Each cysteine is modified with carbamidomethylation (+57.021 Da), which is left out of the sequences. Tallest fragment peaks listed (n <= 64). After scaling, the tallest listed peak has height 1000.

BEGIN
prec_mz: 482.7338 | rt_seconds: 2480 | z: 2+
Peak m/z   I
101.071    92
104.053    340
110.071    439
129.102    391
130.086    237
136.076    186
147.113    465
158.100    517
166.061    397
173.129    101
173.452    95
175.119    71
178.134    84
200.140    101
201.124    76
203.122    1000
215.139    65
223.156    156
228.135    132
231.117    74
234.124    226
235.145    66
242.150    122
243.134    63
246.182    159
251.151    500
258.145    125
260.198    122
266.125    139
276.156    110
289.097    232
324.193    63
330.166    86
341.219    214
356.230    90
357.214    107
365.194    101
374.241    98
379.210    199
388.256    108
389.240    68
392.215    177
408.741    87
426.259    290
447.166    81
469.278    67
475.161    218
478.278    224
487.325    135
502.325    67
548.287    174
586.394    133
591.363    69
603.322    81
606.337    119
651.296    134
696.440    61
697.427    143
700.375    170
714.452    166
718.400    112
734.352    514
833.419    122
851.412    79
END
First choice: MVGECGAIK [0.99]
PTMs: only the fixed ones; Calculated monoisotopic mass: 963.4518 Da; Mass error: +1.3 ppm; Cleavages seen: 6 of 8; Protein: Cobalt-precorrin-5B C(1)-methyltransferase (cbiD, Q8REW8); Taxon: Fusobacterium nucleatum; Measured neutral mass: 963.453 Da; Residues the ladder does not order: G3-E4, G6-A7
Marked peaks:
- 104.053: immonium M
- 129.102: y1-H2O
- 130.086: y1-NH3
- 147.113: y1
- 203.122: a2
- 231.117: b2
- 242.150: internal GAI
- 260.198: y2
- 289.097: internal CGA
- 330.166: y6-H2O^2
- 388.256: y4
- 548.287: y5
- 734.352: y7
- 833.419: y8
Likely also present: IHQVIQVK/2 at m/z 482.80, with y2 246.182, b2 251.151, y3 374.241, b3 379.210, b4 478.278, y4 487.325, y5 586.394, b5 591.363, y6 714.452

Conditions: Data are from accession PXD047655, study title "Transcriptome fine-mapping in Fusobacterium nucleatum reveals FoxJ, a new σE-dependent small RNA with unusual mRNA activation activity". Origin (species): Fusobacterium nucleatum subsp. nucleatum ATCC 23726. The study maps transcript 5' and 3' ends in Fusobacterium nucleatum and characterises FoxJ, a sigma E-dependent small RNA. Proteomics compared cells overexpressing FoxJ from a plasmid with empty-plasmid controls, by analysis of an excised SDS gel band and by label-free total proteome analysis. Sample conditions: strain: ATCC 23726; material: cells; genome: NZ_CP028109.1. Proteolysis was carried out with trypsin. The spectra come from Orbitrap Fusion, and fragmentation was by HCD.